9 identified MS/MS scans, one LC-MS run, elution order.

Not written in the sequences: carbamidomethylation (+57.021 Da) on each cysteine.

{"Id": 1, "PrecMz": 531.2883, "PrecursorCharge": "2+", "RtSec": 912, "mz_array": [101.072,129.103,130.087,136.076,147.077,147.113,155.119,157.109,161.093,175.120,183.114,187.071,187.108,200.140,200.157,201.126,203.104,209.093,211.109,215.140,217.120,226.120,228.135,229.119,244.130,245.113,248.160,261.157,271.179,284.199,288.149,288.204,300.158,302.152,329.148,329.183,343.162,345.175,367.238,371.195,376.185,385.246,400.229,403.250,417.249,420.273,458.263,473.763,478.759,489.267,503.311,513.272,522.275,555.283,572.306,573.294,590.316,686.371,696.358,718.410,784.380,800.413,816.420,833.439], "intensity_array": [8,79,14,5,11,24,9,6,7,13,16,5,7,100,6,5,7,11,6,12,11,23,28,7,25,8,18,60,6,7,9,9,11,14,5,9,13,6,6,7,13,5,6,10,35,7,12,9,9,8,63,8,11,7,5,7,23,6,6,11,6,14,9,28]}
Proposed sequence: NLDKTIDNK with an M+1 precursor
Probability correct: 0.99
Fragment ions: 129.103 -> y1-H2O+, 130.087 -> y1-NH3+, 147.113 -> y1+, 200.140 -> a2+, 211.109 -> b2-NH3+, 215.140 -> TI internal, 228.135 -> b2+, 229.119 -> LD internal, 244.130 -> y2-NH3+, 261.157 -> y2+, 343.162 -> b3+, 345.175 -> DKT internal, 376.185 -> y3+, 458.263 -> LDKT internal, 473.763 -> y8++, 489.267 -> y4+, 522.275 -> p-NH3++, 555.283 -> b5-NH3+, 572.306 -> b5+, 573.294 -> y5-NH3+, 590.316 -> y5+, 718.410 -> y6+, 800.413 -> b7+, 833.439 -> y7+

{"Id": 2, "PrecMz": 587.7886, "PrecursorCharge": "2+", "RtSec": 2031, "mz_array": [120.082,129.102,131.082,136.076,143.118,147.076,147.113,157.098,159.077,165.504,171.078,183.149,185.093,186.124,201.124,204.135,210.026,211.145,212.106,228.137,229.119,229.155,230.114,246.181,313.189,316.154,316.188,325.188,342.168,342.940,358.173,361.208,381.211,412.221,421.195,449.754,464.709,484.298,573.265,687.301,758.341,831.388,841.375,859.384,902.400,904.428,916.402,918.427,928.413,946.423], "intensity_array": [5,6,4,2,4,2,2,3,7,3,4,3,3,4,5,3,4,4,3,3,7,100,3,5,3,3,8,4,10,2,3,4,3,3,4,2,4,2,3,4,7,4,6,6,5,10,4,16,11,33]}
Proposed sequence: DRTEAGGATSPL
Probability correct: 0.85
Fragment ions: 157.098 -> SP-CO internal, 185.093 -> SP internal, 211.145 -> y2-H2O+, 229.155 -> y2+, 230.114 -> GAT internal, 316.188 -> y3+, 421.195 -> b9-H2O++, 464.709 -> b10-H2O++, 573.265 -> b5+, 687.301 -> b7+, 758.341 -> b8+, 841.375 -> b9-H2O+, 859.384 -> b9+, 918.427 -> a10+, 928.413 -> b10-H2O+, 946.423 -> b10+

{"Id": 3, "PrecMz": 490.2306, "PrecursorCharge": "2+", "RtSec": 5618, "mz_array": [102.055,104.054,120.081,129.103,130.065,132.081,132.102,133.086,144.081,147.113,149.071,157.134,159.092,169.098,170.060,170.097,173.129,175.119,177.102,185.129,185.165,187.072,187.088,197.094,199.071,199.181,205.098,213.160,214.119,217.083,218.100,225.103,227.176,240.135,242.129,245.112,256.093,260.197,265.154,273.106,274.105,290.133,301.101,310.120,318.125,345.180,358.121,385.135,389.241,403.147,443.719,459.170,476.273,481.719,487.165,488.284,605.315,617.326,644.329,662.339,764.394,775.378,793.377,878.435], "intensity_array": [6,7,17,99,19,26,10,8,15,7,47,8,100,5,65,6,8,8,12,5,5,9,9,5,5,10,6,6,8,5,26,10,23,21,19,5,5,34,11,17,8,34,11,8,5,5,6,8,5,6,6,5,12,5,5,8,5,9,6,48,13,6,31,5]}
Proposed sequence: WMGESEKL
Probability correct: 0.99
Fragment ions: 102.055 -> imm. E, 104.054 -> imm. M, 132.102 -> y1+, 159.092 -> imm. W, 256.093 -> GES-H2O internal, 260.197 -> y2+, 274.105 -> GES internal, 290.133 -> a2+, 318.125 -> b2+, 345.180 -> SEK internal, 389.241 -> y3+, 403.147 -> GESE internal, 476.273 -> y4+, 481.719 -> p-NH3++, 605.315 -> y5+, 644.329 -> y6-H2O+, 662.339 -> y6+, 793.377 -> y7+

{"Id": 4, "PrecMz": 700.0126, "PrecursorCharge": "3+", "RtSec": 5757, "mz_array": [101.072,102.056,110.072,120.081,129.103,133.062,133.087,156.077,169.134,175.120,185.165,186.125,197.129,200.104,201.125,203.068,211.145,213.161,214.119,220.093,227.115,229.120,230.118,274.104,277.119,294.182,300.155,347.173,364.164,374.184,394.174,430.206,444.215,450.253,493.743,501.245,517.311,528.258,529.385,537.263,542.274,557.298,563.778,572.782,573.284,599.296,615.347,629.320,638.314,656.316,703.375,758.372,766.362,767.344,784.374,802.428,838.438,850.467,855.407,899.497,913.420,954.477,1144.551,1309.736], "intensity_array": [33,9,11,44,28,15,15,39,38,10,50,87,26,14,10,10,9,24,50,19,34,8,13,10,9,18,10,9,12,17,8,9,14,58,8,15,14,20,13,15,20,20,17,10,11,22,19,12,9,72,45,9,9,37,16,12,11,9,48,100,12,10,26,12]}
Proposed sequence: NVESKAELDSAVAQGGPAFAH
Probability correct: 0.99
Fragment ions: 101.072 -> imm. Q, 102.056 -> imm. E, 110.072 -> imm. H, 120.081 -> imm. F, 156.077 -> y1+, 186.125 -> a2+, 200.104 -> AQ internal, 201.125 -> VE-CO internal, 203.068 -> DS internal, 214.119 -> b2+, 227.115 -> y2+, 229.120 -> VE internal, 274.104 -> DSA internal, 300.155 -> y6++, 374.184 -> y3+, 493.743 -> b9++, 528.258 -> b10-H2O++, 537.263 -> b10++, 542.274 -> y5+, 563.778 -> b11-H2O++, 572.782 -> b11++, 573.284 -> b11++ isotope, 599.296 -> y6+, 629.320 -> b6+, 656.316 -> y7+, 758.372 -> b7+, 767.344 -> y8-NH3+, 784.374 -> y8+, 855.407 -> y9+, 954.477 -> y10+, 1144.551 -> b11+

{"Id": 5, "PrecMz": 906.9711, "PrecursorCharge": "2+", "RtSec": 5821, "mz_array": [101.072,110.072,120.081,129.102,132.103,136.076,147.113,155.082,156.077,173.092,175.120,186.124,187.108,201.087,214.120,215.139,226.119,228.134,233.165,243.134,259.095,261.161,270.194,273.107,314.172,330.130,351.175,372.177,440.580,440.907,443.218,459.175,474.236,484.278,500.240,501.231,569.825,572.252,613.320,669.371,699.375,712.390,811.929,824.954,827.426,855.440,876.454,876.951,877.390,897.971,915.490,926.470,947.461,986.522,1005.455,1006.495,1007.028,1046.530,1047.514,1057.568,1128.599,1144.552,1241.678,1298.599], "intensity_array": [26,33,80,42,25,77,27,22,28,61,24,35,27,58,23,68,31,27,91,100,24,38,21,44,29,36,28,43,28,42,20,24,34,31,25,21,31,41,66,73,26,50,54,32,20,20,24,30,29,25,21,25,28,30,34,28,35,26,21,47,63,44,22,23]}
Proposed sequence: LEEEAIAAANRAELEAL
Probability correct: 0.98
Fragment ions: 132.103 -> y1+, 214.120 -> AAA internal, 215.139 -> a2+, 243.134 -> b2+, 314.172 -> y3-H2O+, 330.130 -> EEA internal, 372.177 -> b3+, 459.175 -> EEEA internal, 572.252 -> b5+, 712.390 -> y14-H2O++, 827.426 -> b8+, 897.971 -> p-H2O++, 915.490 -> y8+, 986.522 -> y9+, 1057.568 -> y10+, 1128.599 -> y11+, 1241.678 -> y12+

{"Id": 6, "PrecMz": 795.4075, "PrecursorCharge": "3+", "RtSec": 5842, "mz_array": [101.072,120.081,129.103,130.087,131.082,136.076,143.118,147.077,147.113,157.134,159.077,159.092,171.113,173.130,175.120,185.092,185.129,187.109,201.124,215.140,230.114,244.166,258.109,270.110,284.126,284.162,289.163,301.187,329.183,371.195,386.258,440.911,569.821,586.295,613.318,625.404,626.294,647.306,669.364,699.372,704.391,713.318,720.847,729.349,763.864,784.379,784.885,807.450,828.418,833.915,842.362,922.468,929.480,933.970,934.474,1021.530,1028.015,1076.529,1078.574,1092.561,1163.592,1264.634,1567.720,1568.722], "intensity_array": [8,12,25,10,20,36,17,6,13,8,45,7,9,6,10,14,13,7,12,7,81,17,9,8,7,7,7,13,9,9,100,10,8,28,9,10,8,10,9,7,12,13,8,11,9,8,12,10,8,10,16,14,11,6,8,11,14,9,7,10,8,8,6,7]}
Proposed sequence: SAAVSTSLVSDTTAAVDSGGFSKPK with an M+1 precursor
Probability correct: 0.99
Fragment ions: 120.081 -> imm. F, 129.103 -> y1-H2O+, 130.087 -> y1-NH3+, 131.082 -> a2+, 147.113 -> y1+, 159.077 -> b2+, 230.114 -> b3+, 244.166 -> y2+, 301.187 -> a4+, 329.183 -> b4+, 699.372 -> b8-H2O+, 784.379 -> y16++, 784.885 -> y16++ isotope, 807.450 -> y8+, 833.915 -> y17++, 922.468 -> y9+, 933.970 -> y19++, 934.474 -> y19++ isotope, 1021.530 -> y10+, 1028.015 -> y21++, 1092.561 -> y11+, 1163.592 -> y12+, 1264.634 -> y13+

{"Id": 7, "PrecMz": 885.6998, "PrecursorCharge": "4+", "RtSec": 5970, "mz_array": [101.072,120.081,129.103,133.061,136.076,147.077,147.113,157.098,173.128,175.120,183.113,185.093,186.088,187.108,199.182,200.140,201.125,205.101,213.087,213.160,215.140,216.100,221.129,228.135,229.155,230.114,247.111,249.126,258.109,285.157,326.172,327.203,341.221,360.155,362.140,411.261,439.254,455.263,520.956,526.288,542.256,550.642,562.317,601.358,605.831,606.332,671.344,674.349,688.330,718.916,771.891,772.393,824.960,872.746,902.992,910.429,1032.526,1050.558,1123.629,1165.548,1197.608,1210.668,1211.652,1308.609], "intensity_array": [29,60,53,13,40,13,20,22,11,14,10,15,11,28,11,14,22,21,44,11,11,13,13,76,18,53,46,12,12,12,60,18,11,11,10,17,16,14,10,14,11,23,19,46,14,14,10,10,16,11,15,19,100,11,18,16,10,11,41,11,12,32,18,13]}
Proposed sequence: LNVQSNDNNTQTFEQGVPDLISPPVRPPGFEK with an M+2 precursor
Probability correct: 0.85
Fragment ions: 101.072 -> imm. Q, 120.081 -> imm. F, 129.103 -> y1-H2O+, 147.113 -> y1+, 200.140 -> a2+, 228.135 -> b2+, 285.157 -> QGV internal, 326.172 -> PDL internal, 327.203 -> b3+, 411.261 -> LISP internal, 439.254 -> PDLI internal, 455.263 -> b4+, 526.288 -> PDLIS internal, 562.317 -> y10++, 605.831 -> y11++, 606.332 -> y11++ isotope, 674.349 -> y6+, 718.916 -> y13++, 824.960 -> y15++, 902.992 -> y17++, 1123.629 -> y10+, 1210.668 -> y11+

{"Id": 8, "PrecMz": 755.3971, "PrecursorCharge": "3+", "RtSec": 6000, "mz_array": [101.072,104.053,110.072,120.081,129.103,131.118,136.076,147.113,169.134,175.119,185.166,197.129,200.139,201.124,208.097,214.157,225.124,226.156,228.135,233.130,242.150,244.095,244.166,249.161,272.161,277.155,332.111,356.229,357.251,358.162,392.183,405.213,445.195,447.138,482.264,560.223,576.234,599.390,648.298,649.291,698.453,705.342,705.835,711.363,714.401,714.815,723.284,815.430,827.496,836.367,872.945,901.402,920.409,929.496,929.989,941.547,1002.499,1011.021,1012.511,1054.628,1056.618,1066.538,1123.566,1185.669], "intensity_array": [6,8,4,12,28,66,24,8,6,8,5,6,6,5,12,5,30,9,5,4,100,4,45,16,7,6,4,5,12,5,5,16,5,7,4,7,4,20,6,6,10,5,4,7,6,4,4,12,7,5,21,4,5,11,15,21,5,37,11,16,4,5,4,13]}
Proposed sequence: LQYLDSDELMLNEVGGKLPK with an M+2 precursor
Probability correct: 0.99
Fragment ions: 101.072 -> imm. Q, 104.053 -> imm. M, 129.103 -> y1-H2O+, 136.076 -> imm. Y, 147.113 -> y1+, 200.139 -> LN-CO internal, 214.157 -> a2+, 225.124 -> b2-NH3+, 226.156 -> y2-H2O+, 228.135 -> LN internal, 242.150 -> b2+, 244.095 -> NE internal, 244.166 -> y2+, 249.161 -> YL-CO internal, 277.155 -> YL internal, 332.111 -> SDE internal, 356.229 -> GGKL internal, 357.251 -> y3+, 358.162 -> DEL internal, 392.183 -> YLD internal, 405.213 -> b3+, 445.195 -> SDEL internal, 447.138 -> DSDE internal, 599.390 -> y6+, 698.453 -> y7+, 714.401 -> y13++, 815.430 -> y15++, 827.496 -> y8+, 872.945 -> y16++, 929.496 -> y17++, 941.547 -> y9+, 1002.499 -> y18-NH3++, 1011.021 -> y18++, 1054.628 -> y10+, 1066.538 -> y19-NH3++, 1185.669 -> y11+

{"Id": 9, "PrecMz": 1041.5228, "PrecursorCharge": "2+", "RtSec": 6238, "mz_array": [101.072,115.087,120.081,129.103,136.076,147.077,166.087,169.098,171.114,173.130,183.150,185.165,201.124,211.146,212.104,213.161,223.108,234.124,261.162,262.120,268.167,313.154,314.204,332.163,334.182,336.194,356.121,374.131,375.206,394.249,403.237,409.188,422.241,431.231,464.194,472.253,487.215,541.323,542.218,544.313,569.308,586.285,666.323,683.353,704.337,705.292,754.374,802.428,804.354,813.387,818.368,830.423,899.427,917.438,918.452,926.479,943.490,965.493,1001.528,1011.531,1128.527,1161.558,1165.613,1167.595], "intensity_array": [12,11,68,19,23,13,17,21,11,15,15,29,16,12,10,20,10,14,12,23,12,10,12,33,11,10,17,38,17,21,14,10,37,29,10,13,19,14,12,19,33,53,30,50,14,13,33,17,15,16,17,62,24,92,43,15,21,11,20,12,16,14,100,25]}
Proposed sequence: VLGGSGDPAYPGGPLFNFLGF
Probability correct: 0.90
Fragment ions: 120.081 -> imm. F, 136.076 -> imm. Y, 166.087 -> y1+, 185.165 -> a2+, 212.104 -> PGG internal, 213.161 -> b2+, 223.108 -> y2+, 268.167 -> GPL internal, 332.163 -> PAY internal, 336.194 -> y3+, 375.206 -> LFN internal, 409.188 -> FNF internal, 422.241 -> PGGPL internal, 569.308 -> PGGPLF internal, 586.285 -> b7+, 754.374 -> b9+, 899.427 -> b10-H2O+, 917.438 -> b10+, 1011.531 -> y9+, 1128.527 -> b13+, 1165.613 -> y11+

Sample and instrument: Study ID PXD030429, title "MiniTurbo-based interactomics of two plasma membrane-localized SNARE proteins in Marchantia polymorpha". Taxon: Marchantia polymorpha. Peptides were generated by digestion with trypsin. Acquired on Q Exactive with HCD.